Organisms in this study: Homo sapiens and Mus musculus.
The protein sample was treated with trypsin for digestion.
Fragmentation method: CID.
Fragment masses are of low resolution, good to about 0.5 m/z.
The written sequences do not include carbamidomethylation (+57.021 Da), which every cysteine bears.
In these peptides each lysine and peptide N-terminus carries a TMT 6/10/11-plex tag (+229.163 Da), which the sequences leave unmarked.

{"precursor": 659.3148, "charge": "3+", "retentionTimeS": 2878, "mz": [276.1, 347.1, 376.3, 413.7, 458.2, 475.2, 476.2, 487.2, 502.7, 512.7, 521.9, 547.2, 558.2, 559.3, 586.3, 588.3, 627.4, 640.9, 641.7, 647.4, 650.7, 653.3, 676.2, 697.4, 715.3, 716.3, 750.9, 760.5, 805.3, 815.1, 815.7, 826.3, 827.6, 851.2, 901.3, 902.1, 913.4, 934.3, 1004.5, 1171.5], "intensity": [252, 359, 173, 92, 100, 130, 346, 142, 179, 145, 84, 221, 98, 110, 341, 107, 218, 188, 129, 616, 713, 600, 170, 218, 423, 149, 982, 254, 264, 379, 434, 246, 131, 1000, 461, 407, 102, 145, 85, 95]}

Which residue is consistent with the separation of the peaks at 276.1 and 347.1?
Here the gap is 71.0, a match for alanine (A) with its residue mass of 71.0.

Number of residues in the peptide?
It contains 15 residues.

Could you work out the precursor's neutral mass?
1974.923 Da, found by subtracting 1.00728 from the m/z and multiplying the difference by 3.

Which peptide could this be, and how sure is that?
QEPIESEEEEAEATR
Estimated probability: 99%

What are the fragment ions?
y2 276.1, y3 347.1, y4 476.2, y5 547.2, y6 676.2, y7 805.3, y8 934.3, b2 487.2, b5 826.3, b5++ 413.7, b6 913.4, b7++ 521.9, b8 1171.5, b8++ 586.3, b9++ 650.7, b10++ 715.3, b11++ 750.9, b12++ 815.7, b13++ 851.2, b14++ 901.3, y4-H2O 458.2, b7-H2O++ 512.7, precursor-H2O+++ 653.3

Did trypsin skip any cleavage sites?
Zero missed sites.

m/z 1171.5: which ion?
m/z 1171.5 is identified as b8, representing the first 8 residues (QEPIESEE), charge 1+.